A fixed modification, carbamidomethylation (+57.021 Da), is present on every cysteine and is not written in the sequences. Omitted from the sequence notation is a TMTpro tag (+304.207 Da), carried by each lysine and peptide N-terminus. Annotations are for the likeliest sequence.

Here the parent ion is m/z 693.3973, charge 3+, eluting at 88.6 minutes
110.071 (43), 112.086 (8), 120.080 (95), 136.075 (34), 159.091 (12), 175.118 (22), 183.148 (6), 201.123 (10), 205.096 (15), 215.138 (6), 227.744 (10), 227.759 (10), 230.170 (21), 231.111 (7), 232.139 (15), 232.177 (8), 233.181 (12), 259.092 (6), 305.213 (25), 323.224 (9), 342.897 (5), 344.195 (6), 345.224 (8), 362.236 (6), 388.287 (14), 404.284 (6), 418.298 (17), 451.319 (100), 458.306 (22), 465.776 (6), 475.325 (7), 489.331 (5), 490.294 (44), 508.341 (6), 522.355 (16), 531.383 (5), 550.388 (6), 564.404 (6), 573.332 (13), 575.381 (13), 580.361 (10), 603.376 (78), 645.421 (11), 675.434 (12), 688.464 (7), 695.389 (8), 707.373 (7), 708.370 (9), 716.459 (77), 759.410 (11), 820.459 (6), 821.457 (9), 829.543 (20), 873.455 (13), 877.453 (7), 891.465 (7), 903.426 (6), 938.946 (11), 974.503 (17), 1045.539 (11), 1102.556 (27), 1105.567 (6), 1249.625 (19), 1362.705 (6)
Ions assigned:
- y1 +R, 175.118
- y2 +G, 232.139
- y3 +I, 345.224
- y4 +L, 458.306
- y5 +D, 573.332
- y6 +W, 759.410
- y7 +N, 873.455
- y8 +T, 974.503
- y9 +A, 1045.539
- y10 +G, 1102.556
- y11 +F, 1249.625
- y12 +I, 1362.705
- b1 +G, 362.236
- b2 +Q, 490.294
- b3 +L, 603.376
- b4 +L, 716.459
- b5 +I, 829.543
- a3, 575.381
- a4, 688.464
- internal FG, 205.096
- Imm-R-NH3, 112.086
- Imm-F, 120.080
- Imm-W, 159.091
- whole tag, 305.213
Peptide candidates:
#1 GQLLIFGATNWDLIGR, secure, 99%
Precursor error: +2.7 ppm
Matched intensity: 54%
Bond coverage: 15 of 15
Protein: Protein RCC2 (RCC2, Q9P258)
Measured neutral mass: 2077.170 Da
Order taken from the database: none

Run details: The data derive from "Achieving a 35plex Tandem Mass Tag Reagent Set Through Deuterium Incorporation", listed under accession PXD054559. This sample is of Homo sapiens origin. The protease here was trypsin. Dissociation method: HCD.